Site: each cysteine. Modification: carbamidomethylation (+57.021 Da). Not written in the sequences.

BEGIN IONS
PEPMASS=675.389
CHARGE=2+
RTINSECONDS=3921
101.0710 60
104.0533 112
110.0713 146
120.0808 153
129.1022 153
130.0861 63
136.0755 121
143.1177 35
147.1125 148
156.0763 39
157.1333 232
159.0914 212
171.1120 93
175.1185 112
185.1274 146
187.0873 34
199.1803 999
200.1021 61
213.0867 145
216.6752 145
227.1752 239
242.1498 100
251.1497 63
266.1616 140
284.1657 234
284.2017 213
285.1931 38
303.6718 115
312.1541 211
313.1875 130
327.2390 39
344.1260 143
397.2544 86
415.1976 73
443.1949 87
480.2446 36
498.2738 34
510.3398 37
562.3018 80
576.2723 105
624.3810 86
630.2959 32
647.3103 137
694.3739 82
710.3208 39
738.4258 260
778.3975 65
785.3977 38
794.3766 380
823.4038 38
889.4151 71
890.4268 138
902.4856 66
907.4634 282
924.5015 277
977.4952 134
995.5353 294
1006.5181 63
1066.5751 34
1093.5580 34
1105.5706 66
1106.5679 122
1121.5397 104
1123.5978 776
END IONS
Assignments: 110.0713 -> imm. H, 129.1022 -> y1-18, 130.0861 -> y1-17, 143.1177 -> int. IG-28, 147.1125 -> y1, 159.0914 -> imm. W, 171.1120 -> int. IG, 199.1803 -> a2, 200.1021 -> int. GAA, 227.1752 -> b2, 242.1498 -> int. IGA, 251.1497 -> int. LH, 266.1616 -> y2-18, 313.1875 -> int. IGAA, 397.2544 -> y3, 498.2738 -> y8^2+, 510.3398 -> y4, 562.3018 -> y10^2+, 624.3810 -> y5, 738.4258 -> y6, 823.4038 -> b8-17, 924.5015 -> y7, 995.5353 -> y8, 1066.5751 -> y9, 1106.5679 -> y10-17, 1123.5978 -> y10
Peptide call: IIGAAWNNLLHK
Chance of being right: 99%
Could also be: none in contention
Modifications: none; Chemical formula: C63H100N18O15; Explained intensity: 52%; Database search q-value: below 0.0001; From protein: Penicillin-binding protein PBP1A (pbp1a, A0AAX1K0V0); Protein's organism: Streptococcus mutans; Order taken from the database: L10-H11

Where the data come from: Source organism: Streptococcus mutans serotype C. Recorded for this sample: material: cytoplasmic membrane; medium: Terleckyj defined medium; genotype: wild type. Enzyme used for proteolysis: trypsin. The spectra were recorded on Q Exactive HF.